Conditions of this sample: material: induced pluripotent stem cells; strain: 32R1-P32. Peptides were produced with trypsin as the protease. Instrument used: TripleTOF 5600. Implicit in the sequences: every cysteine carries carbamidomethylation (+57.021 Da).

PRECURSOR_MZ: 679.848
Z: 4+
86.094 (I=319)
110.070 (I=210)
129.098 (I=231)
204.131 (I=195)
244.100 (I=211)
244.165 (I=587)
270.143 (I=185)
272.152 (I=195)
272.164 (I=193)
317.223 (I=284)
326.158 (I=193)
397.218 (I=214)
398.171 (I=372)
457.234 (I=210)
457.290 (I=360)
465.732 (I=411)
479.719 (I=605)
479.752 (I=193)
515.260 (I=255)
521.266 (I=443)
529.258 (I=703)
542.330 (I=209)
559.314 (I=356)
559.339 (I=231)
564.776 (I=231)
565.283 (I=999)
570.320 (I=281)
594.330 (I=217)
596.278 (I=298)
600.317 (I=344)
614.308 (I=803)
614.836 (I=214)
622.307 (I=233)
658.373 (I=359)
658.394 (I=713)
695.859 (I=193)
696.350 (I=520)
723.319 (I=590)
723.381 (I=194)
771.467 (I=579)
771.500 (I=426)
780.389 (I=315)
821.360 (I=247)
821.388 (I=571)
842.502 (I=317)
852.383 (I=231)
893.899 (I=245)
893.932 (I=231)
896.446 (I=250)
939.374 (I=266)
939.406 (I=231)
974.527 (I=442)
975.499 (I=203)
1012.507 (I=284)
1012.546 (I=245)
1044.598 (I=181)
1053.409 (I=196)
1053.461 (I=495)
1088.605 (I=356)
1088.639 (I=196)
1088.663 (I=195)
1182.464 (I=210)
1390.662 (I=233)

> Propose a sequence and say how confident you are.
IRYESGDHVAVYPANDSALVNQLGK
Reliability: 99%

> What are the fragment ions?
- b11++, 614.308
- y6, 658.394
- b9++, 529.258
- b8++, 479.719
- y7, 771.467
- b7, 821.388
- y5, 559.314
- imm(L/I), 86.094
- y8, 842.502
- y3, 317.223
- b12, 1390.662
- b10++, 564.776
- imm(H), 110.070
- y2, 204.131

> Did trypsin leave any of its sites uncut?
1, located after R2.